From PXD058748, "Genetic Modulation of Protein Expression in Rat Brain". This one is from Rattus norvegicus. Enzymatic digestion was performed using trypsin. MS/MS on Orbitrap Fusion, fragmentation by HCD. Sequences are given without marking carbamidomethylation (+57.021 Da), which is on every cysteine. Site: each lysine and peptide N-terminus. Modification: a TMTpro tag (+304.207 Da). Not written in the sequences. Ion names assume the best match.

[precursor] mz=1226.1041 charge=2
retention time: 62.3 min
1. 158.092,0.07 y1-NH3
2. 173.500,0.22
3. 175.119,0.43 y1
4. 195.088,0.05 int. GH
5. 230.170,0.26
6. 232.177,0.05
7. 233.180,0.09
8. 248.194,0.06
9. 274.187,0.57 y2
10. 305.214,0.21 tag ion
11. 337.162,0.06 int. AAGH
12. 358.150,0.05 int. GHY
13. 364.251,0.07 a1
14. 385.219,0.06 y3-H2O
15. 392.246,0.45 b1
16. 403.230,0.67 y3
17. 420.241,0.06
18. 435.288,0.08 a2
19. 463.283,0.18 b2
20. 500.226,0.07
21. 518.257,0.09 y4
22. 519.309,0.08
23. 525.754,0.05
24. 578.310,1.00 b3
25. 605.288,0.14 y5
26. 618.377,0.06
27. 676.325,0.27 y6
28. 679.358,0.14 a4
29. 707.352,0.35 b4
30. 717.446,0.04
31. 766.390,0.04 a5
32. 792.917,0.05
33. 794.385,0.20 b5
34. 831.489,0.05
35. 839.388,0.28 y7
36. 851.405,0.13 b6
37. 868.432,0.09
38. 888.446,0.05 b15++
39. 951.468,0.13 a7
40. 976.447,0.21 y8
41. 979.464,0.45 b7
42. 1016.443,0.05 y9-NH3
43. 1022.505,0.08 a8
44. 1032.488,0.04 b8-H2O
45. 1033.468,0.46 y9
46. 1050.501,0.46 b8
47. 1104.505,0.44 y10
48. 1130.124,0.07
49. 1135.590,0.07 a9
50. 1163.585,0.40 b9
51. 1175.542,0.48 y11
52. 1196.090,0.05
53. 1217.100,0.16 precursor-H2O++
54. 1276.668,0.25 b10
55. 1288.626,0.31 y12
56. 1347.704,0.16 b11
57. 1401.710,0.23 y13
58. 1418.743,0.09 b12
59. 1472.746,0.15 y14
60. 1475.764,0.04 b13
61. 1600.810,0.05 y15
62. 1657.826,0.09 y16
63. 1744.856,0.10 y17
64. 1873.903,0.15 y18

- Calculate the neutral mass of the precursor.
  Mass (neutral) 2450.194 Da, computed as (m/z − 1.00728) × 2.

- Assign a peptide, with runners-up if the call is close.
  SADESGQALLAAGHYASDEVR
P(correct): 0.99

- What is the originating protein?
  Spectrin alpha chain, non-erythrocytic 1 (Sptan1, P16086), residues 419 to 439; the same sequence is also encoded elsewhere (other genes: 2).

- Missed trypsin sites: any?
  No missed cleavages.

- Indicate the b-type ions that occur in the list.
  b1, b2, b3, b4, b5, b6, b7, b8, b9, b10, b11, b12, b13 and b15.

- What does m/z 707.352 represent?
  m/z 707.352 is identified as b4, representing the first 4 residues (SADE), charge 1+.